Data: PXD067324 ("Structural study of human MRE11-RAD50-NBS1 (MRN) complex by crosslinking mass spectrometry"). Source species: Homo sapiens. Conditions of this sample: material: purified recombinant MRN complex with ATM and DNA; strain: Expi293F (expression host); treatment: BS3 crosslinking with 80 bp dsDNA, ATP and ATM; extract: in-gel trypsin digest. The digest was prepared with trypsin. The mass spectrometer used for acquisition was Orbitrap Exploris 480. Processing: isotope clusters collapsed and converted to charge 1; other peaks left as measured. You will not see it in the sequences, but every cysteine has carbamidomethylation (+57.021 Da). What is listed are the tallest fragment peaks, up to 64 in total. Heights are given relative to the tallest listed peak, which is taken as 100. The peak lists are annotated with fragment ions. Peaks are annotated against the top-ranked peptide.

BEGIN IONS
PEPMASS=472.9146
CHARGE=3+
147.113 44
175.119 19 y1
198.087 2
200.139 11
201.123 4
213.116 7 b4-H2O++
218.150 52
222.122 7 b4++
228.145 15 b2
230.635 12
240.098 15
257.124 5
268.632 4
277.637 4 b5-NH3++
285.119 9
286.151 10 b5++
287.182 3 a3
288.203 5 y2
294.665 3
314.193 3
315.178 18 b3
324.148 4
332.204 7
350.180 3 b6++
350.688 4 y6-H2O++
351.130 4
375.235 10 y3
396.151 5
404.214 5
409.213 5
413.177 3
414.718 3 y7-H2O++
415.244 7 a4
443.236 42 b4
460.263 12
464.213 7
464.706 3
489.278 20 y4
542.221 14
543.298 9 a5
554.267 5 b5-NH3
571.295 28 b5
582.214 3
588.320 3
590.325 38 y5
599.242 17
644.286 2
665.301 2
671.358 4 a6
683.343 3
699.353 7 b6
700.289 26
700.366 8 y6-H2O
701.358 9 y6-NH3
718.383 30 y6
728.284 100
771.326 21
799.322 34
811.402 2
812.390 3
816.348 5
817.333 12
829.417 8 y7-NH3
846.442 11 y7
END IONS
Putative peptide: RASQQQQTNSIR, 99%
PTMs: none
Precursor error: -0.7 ppm
Backbone bonds with an ion: 10 of 11
Protein: Nibrin (NBN, O60934)
Position in protein: 445-456
Protein's organism: Homo sapiens
Neutral mass: 1415.722 Da